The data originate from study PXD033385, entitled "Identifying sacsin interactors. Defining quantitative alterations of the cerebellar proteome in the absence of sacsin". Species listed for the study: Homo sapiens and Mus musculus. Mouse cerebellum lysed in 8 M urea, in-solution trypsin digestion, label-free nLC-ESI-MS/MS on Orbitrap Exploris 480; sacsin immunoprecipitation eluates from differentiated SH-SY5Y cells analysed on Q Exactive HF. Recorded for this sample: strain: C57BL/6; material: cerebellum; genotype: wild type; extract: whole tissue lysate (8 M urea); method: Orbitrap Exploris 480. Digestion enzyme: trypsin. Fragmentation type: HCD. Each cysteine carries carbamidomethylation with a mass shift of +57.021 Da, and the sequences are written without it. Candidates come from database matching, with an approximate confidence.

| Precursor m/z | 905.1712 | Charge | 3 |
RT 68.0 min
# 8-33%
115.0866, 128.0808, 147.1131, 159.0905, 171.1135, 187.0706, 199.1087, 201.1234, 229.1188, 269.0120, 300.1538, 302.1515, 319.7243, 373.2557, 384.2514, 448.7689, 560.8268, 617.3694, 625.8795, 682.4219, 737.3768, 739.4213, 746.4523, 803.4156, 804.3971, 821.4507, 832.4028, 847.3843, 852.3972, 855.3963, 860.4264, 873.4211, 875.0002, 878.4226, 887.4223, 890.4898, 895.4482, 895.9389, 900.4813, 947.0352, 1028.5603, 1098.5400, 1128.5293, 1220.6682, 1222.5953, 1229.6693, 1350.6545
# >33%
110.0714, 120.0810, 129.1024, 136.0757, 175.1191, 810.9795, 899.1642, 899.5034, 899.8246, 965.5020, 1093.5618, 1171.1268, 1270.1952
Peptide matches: {"VRLLREELQLLQEQGSYVGEVVR": 0.99}
PTMs: none | Precursor mass error: -0.2 ppm | Matched intensity: 63% | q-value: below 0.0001 | Observed mass: 2712.492 Da | Order not shown by the fragments: V1-R2, L3-R5, L8-L10, G15-S16, V18-E20
Peak labels: b2-NH3²⁺ at 120.08, Imm-Y at 136.08, y1 at 175.12, int. GE at 187.07, int. EV-CO at 201.12, int. EV at 229.12, b5²⁺ at 319.72, y3 at 373.26, b6²⁺ at 384.25, b7²⁺ at 448.77, b9-NH3²⁺ at 560.83, b10-NH3²⁺ at 617.37, b10²⁺ at 625.88, b11²⁺ at 682.42, b12²⁺ at 746.45, b13²⁺ at 810.98, y7 at 821.45, b14²⁺ at 875.00, prec-H2O³⁺ at 899.16, prec-NH3³⁺ at 899.50, y16-H2O²⁺ at 900.48, b16²⁺ at 947.04, y9 at 965.50, b17²⁺ at 1028.56, y10 at 1093.56, b20²⁺ at 1171.13, b21²⁺ at 1220.67, y11 at 1222.60, y21²⁺ at 1229.67, b22²⁺ at 1270.20, y12 at 1350.65